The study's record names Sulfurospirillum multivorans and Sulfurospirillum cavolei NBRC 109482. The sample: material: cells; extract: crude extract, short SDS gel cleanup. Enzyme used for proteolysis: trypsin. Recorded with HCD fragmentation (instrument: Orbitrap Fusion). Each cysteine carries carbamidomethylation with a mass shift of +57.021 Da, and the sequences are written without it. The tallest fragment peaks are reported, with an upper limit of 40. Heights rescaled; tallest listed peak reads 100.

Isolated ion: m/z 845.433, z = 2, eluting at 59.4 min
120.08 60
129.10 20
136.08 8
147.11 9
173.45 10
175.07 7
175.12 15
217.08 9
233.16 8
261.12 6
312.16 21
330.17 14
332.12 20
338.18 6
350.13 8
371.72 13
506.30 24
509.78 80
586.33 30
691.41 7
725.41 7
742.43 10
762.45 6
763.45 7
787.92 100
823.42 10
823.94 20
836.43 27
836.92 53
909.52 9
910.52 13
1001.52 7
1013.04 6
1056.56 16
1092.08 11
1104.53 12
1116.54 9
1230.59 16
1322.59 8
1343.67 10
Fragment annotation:
175.12  y1 +R
586.33  y5
742.43  y6 +R
509.78  y8++ +FE
787.92  y13++
217.08  b2 +DT
330.17  b3 +I
1104.53  b9
725.41  y6-NH3
1001.52  y8-NH3
1116.54  y9-NH3
1230.59  y10-NH3
1343.67  y11-NH3
312.16  b3-H2O
836.43  precursor-H2O++
836.92  precursor-NH3++
120.08  Imm-F
What it could be:
1. DTILNDFERPLNSR (99%)
Modified residues: none; Elemental formula: C72H116N22O25; Explained intensity: 65%; Source protein: Phosphohistidine phosphatase (SMUL_1686, A0AA86AP11); Location: 16-29; Organism: Sulfurospirillum multivorans; Measured neutral mass: 1688.851 Da; Residues the ladder does not order: L4-D6, F7-E8, P10-S13
Another precursor seems to contribute: DSFASANIICKDEGIFAGKPYVK, charge 3, m/z 844.09; its peaks: y1 147.11, b3 350.13, y4 506.30, y6 691.41, y7 762.45, y8 909.52